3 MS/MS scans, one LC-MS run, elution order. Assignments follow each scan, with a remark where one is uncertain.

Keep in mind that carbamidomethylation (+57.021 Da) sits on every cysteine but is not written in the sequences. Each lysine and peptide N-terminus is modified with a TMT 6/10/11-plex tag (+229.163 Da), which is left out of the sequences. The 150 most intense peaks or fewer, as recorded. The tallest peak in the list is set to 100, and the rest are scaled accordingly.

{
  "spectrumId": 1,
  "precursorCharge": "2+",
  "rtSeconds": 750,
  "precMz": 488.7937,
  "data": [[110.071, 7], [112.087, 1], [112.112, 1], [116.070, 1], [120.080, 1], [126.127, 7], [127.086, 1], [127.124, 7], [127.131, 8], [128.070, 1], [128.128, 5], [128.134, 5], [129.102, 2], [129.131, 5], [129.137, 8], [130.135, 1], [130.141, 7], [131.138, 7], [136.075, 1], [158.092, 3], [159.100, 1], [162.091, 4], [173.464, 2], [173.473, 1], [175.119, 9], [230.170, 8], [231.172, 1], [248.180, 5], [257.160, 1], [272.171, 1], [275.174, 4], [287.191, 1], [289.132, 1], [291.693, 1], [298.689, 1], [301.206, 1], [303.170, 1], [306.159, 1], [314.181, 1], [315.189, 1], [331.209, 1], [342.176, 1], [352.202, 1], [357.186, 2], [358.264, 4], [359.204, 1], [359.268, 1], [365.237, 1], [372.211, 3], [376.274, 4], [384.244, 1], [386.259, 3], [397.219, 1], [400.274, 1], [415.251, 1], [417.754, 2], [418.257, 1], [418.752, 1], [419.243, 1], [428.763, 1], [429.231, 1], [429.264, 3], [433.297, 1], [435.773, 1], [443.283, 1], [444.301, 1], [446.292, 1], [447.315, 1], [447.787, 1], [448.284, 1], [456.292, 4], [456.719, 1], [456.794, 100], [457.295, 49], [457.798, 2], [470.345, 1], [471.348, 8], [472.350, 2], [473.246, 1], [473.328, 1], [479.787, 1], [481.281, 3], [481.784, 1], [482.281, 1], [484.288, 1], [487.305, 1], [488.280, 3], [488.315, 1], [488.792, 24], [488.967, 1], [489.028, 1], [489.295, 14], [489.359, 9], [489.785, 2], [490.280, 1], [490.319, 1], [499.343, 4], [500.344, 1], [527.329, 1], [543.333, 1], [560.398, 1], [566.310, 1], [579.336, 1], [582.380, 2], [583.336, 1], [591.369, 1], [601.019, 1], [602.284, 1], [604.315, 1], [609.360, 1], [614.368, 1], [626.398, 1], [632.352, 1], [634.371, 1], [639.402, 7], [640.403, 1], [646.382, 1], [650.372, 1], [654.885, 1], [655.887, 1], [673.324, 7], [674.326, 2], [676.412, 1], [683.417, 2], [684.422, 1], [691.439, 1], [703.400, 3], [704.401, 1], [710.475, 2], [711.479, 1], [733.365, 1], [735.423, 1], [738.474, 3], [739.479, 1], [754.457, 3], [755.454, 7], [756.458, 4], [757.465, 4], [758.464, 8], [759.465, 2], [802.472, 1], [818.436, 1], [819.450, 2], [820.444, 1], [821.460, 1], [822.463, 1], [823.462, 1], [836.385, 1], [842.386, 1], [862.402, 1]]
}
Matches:
- GVIM[Oxidation]GVR (moderate)
Peak labels: 456.794 -> precursor-CH4SO++, 457.295 -> precursor-CH4SO++ isotope, 488.792 -> precursor++, 489.295 -> precursor++ isotope, 175.119 -> y1, 471.348 -> a3, 230.170 -> tag ion, 129.137 -> reporter ion, 127.131 -> reporter ion, 639.402 -> b5-CH4SO, 126.127 -> reporter ion, 127.124 -> reporter ion, 131.138 -> reporter ion, 130.141 -> reporter ion, 128.128 -> reporter ion, 128.134 -> reporter ion, 129.131 -> reporter ion, 358.264 -> a2, 499.343 -> b3, 386.259 -> b2, 703.400 -> b5, 158.092 -> y1-NH3, 738.474 -> b6-CH4SO, 582.380 -> b4-CH4SO, 457.798 -> precursor-CH4SO++ 2nd isotope, 472.350 -> a3 isotope, 640.403 -> b5-CH4SO isotope, 646.382 -> b4, 479.787 -> precursor-H2O++, 314.181 -> y3-NH3, 739.479 -> b6-CH4SO isotope, 257.160 -> y2-NH3, 802.472 -> b6, 112.087 -> R-NH3 immonium, 527.329 -> y5-CH4SO, 287.191 -> b1, 130.135 -> reporter ion, 331.209 -> y3, 359.268 -> a2 isotope, 704.401 -> b5 isotope, 500.344 -> b3 isotope, 626.398 -> y6-CH4SO, 231.172 -> tag ion isotope

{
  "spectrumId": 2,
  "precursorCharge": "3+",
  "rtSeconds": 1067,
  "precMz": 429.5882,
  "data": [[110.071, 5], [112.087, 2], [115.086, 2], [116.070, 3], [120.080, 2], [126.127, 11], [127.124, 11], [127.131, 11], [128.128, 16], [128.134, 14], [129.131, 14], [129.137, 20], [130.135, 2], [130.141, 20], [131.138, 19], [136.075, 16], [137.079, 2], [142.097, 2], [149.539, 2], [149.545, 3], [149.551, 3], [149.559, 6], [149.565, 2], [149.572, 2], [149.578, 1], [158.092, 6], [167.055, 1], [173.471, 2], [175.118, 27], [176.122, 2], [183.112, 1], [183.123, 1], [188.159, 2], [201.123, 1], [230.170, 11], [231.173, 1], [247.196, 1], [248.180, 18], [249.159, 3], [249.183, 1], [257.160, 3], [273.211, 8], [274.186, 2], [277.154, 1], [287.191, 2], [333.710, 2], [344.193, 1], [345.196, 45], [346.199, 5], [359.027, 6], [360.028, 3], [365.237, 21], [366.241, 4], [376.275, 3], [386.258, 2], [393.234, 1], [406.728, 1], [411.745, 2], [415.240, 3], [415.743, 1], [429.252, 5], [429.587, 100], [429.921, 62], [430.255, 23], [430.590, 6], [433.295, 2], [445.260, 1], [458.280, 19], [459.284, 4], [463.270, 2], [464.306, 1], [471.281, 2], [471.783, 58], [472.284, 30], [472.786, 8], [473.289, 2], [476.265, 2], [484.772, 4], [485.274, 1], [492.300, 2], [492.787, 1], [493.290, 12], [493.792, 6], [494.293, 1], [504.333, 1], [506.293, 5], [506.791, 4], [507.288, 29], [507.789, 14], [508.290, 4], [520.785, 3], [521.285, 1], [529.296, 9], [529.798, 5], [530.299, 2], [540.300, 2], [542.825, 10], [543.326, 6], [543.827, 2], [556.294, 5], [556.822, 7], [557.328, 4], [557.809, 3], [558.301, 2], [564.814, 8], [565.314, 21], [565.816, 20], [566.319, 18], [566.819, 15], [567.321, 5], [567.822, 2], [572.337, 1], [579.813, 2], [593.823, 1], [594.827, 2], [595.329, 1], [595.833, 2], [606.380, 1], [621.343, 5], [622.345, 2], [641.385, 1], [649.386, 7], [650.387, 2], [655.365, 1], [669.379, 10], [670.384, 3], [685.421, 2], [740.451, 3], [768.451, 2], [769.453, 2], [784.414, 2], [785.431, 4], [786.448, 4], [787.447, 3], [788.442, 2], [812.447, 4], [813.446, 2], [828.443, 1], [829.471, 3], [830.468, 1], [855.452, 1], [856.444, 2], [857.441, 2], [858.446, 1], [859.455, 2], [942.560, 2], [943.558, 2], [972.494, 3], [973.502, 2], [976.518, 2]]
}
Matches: no peptide assigned

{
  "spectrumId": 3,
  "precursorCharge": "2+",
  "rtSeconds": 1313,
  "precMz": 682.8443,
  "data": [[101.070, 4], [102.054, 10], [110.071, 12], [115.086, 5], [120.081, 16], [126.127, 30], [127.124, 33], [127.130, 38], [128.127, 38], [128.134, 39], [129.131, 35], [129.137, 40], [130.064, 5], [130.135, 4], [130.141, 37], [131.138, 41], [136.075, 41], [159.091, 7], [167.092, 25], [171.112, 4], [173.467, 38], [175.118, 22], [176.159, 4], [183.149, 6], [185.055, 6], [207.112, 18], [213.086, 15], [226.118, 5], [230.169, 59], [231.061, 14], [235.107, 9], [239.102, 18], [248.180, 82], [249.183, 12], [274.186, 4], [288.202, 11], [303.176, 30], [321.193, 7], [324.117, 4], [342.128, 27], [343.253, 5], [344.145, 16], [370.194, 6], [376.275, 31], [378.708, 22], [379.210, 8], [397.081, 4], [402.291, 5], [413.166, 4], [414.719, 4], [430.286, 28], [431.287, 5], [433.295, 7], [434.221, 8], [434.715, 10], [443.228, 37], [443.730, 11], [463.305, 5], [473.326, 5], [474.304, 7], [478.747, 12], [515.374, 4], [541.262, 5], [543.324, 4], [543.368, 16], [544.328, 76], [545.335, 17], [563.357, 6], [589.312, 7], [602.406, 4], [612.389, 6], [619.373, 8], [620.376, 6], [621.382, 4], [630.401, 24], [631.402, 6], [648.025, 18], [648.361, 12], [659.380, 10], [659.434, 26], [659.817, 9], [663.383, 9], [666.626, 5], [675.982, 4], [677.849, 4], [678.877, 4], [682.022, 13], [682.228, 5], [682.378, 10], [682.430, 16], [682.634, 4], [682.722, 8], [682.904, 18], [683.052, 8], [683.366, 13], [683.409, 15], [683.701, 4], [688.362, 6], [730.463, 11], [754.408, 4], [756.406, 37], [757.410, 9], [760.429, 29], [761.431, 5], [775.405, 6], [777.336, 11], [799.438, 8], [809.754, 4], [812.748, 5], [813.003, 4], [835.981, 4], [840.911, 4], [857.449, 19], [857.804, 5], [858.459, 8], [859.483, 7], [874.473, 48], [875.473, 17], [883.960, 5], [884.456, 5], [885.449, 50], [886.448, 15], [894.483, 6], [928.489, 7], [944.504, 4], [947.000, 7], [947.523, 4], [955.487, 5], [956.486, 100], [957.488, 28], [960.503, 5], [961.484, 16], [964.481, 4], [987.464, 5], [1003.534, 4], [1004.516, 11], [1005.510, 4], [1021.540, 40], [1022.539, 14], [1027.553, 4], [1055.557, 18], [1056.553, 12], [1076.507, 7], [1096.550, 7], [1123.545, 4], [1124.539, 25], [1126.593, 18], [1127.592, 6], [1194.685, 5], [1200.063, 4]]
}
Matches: unknown

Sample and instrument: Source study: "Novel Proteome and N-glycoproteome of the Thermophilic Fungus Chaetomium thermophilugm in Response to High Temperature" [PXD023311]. Sample origin: Thermochaetoides thermophila. Sample conditions: strain: CGMCC 3.17990; material: mycelium; medium: CCM medium; time: 3 days growth; temperature: 30, 50 and 55 °C mixed in one TMT set; fraction: 4. Proteins were proteolysed with trypsin. The instrument in this experiment was Q Exactive Plus; ions were fragmented by HCD.